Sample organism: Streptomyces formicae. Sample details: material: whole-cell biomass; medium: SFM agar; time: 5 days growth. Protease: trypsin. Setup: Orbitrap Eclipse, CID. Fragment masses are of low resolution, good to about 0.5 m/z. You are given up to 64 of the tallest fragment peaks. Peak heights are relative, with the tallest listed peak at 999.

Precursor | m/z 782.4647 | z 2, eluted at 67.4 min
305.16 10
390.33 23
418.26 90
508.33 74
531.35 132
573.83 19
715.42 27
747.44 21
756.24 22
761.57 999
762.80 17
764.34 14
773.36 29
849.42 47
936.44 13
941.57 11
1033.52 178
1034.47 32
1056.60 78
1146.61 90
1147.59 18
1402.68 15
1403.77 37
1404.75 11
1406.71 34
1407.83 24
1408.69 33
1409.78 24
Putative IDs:
- (tmtpro)-ILPSPEDGK(tmtpro) (very high)
Precursor error: -1.1 ppm
Bond coverage: 6 of 8
Neutral mass: 1562.915 Da
Stretches of unproven order: P5-E6, G8-K9
Peak assignments: 390.33 (a1); 418.26 (b1); 508.33 (y2); 531.35 (b2); 715.42 (b4); 773.36 (p-H2O 2+); 849.42 (y5); 936.44 (y6); 941.57 (b6); 1033.52 (y7); 1034.47 (y7 isotope); 1056.60 (b7); 1146.61 (y8); 1147.59 (y8 isotope)